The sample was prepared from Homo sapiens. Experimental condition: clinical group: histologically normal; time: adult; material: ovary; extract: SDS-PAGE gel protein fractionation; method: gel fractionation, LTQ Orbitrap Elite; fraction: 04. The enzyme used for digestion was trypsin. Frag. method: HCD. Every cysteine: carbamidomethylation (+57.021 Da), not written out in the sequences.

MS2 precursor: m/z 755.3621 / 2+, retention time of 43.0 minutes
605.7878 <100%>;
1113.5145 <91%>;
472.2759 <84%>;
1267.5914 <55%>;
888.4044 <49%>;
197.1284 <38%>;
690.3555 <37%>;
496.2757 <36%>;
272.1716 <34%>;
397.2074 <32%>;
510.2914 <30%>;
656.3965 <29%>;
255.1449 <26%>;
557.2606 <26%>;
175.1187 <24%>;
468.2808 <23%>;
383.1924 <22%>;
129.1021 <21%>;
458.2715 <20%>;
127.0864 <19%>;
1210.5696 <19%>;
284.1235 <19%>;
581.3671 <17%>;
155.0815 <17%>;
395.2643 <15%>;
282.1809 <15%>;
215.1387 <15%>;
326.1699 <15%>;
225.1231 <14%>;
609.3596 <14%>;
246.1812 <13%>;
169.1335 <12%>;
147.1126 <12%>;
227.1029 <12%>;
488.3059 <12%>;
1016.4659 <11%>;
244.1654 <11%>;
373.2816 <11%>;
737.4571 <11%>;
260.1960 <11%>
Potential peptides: {"[Acetyl]-SLGPPQGEEDSVPR": "99%"}
Formula: C63H100N18O25 | Share of listed intensity explained: 56% | Cleavages seen: 8 of 13 | Organism: Homo sapiens | Order taken from the database: S1-L2, G7-D10, S11-V12
Fragment ions:
- int GP-CO, 127.0864
- int GP, 155.0815
- int VP-CO, 169.1335
- y1, 175.1187
- int VP, 197.1284
- a2, 215.1387
- b2-H2O, 225.1231
- y2-NH3, 255.1449
- y2, 272.1716
- b4, 397.2074
- y4, 458.2715
- y10(2+), 557.2606
- y11(2+), 605.7878
- y8, 888.4044
- y9, 1016.4659
- y10, 1113.5145
- y11, 1210.5696
- y12, 1267.5914